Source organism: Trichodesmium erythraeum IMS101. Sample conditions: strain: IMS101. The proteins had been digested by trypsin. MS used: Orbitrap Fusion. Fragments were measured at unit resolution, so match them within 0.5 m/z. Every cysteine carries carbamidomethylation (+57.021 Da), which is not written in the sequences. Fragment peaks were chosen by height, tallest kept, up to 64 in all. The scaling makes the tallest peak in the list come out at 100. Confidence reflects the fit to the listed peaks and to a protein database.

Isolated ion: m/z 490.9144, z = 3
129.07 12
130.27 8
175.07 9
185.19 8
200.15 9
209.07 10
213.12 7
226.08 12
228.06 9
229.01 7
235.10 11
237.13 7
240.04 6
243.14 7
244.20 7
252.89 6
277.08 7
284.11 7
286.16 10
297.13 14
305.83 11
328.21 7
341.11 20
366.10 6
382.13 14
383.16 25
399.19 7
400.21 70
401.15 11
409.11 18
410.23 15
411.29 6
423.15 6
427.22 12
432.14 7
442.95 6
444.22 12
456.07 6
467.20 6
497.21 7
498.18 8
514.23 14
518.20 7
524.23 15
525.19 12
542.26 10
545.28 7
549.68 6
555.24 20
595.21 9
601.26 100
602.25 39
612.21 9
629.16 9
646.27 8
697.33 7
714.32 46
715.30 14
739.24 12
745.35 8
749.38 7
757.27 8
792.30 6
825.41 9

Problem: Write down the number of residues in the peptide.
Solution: Its length is 15 residues.

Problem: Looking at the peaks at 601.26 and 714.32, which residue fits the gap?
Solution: With a residue mass of 113.08, leucine or isoleucine (L/I) matches the gap of 113.06.

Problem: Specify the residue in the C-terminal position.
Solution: Arginine (R)

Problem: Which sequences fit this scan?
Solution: QGAGIDSQISNPGAR
Assignment confidence: very strong

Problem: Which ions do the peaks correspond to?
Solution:
175.07: y(1)
228.06: y(2)-H2O
240.04: b(3)-NH3
286.16: y(3)-NH3 or a(4)
297.13: b(4)-NH3
382.13: y(4)-H2O
383.16: y(4)-NH3
399.19: a(5)
400.21: y(4)
401.15: y(4) 13C
427.22: b(5)
497.21: y(5)-NH3
514.23: y(5)
524.23: b(6)-H2O
542.26: b(6)
601.26: y(6)
602.25: y(6) 13C
629.16: b(7)
697.33: y(7)-NH3
714.32: y(7)
715.30: y(7) 13C
757.27: b(8)
825.41: y(8)-NH3

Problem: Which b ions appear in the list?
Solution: b5, b6, b7 and b8.

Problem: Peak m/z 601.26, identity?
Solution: The signal at m/z 601.26 corresponds to y(6), namely the last 6 residues (SNPGAR), charge 1+.

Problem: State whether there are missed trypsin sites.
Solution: None were missed.

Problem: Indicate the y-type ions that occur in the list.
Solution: y1, y4, y5, y6 and y7.